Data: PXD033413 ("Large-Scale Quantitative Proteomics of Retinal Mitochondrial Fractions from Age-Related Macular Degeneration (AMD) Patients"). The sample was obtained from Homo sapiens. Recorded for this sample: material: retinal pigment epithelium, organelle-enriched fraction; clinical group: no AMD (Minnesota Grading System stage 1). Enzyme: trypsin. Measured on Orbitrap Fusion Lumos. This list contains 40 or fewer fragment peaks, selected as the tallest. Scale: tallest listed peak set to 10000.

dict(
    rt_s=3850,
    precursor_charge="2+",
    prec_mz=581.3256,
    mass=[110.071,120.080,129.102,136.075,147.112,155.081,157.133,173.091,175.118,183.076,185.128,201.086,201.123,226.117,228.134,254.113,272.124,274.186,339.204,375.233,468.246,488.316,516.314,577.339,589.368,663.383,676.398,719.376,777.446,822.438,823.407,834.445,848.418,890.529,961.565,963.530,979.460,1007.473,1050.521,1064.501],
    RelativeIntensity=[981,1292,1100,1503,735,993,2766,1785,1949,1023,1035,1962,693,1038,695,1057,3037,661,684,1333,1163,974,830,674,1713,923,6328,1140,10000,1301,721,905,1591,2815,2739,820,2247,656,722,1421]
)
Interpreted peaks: 777.446 y7 | 676.398 y6 | 272.124 b3 | 890.529 y8 | 157.133 int AL-28 | 961.565 y9 | 201.086 b2 | 175.118 y1 | 173.091 a2 | 589.368 y5 | 375.233 y3 | 468.246 b5-18 | 254.113 b3-18 | 185.128 int AL | 183.076 b2-18 | 488.316 y4 | 201.123 int IS
Best candidate: EAALTSTISLR (0.99)
Mods: none
Theoretical neutral mass: 1160.6401 Da
Bonds covered: 8 of 10
Source protein: Cyclic nucleotide-gated channel beta-1 (CNGB1, Q14028)
Position in protein: 76-86
Species: Homo sapiens
Precursor neutral mass: 1160.637 Da
Order not fixed by the main ion series: E1-A2, S9-L10
Another precursor seems to contribute: VGDNDFLEVR [z=2] - 274.186 y2 | 516.314 y4 | 663.383 y5 | 1007.473 y8 | 1064.501 y9